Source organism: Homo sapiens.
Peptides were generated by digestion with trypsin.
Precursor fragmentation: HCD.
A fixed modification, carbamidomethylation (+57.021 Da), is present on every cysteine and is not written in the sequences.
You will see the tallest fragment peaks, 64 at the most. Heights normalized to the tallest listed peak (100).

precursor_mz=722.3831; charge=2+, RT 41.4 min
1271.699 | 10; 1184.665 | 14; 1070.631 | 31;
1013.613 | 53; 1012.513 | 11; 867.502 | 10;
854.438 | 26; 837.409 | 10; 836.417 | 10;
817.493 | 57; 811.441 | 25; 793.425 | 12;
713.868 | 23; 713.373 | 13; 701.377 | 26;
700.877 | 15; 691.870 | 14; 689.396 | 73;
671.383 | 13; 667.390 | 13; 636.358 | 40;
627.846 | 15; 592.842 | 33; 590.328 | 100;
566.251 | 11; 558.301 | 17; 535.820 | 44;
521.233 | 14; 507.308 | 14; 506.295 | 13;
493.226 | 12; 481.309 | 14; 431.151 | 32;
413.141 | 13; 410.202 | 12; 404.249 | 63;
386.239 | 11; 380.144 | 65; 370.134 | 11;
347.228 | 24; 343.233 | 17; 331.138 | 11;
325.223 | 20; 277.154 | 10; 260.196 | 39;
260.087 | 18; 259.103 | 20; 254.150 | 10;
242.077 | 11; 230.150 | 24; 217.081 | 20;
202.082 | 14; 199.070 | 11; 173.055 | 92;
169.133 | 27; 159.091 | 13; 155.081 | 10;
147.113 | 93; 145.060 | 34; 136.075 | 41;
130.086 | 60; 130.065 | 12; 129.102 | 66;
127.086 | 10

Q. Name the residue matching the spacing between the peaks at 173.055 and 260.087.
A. The peaks are 87.032 apart, matching serine (S) with residue mass 87.032.

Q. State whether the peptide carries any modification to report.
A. Yes. Mods: carbamylation on the N-terminus.

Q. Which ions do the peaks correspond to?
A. 147.11 -> y(1) +K | 260.20 -> y(2) +I | 347.23 -> y(3) +S | 404.25 -> y(4) +G | 590.33 -> y(5) +W | 689.40 -> y(6) +V | 817.49 -> y(7) +K | 1013.61 -> y(9) +PV | 507.31 -> y(9)++ | 1070.63 -> y(10) +G | 535.82 -> y(10)++ | 1184.67 -> y(11) +N | 592.84 -> y(11)++ | 1271.70 -> y(12) +S | 636.36 -> y(12)++ | 173.06 -> b(1) +[+43.0058]-E | 260.09 -> b(2) +S | 431.15 -> b(4) +NG | 854.44 -> b(8) | 129.10 -> y(1)-H2O | 130.09 -> y(1)-NH3 | 386.24 -> y(4)-H2O | 671.38 -> y(6)-H2O | 627.85 -> y(12)-NH3++ | 242.08 -> b(2)-H2O | 413.14 -> b(4)-H2O | 836.42 -> b(8)-H2O | 837.41 -> b(8)-NH3 | 145.06 -> a(1) | 713.37 -> parent-H2O++ | 713.87 -> parent-NH3++ | 127.09 -> int. GP-CO | 155.08 -> int. GP | 202.08 -> int. SN | 254.15 -> int. GPV | 259.10 -> int. SNG | 325.22 -> int. PVK | 331.14 -> int. WGS | 667.39 -> int. PVKVWG | 159.09 -> imm W

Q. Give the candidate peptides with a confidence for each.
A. [+43.0058]-ESNGPVKVWGSIK, 0.99

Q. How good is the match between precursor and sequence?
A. The theoretical m/z is 722.3832, which gives an error of -0.1 ppm.

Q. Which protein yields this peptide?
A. Superoxide dismutase [Cu-Zn] (SOD1, P00441), residues 25 to 37.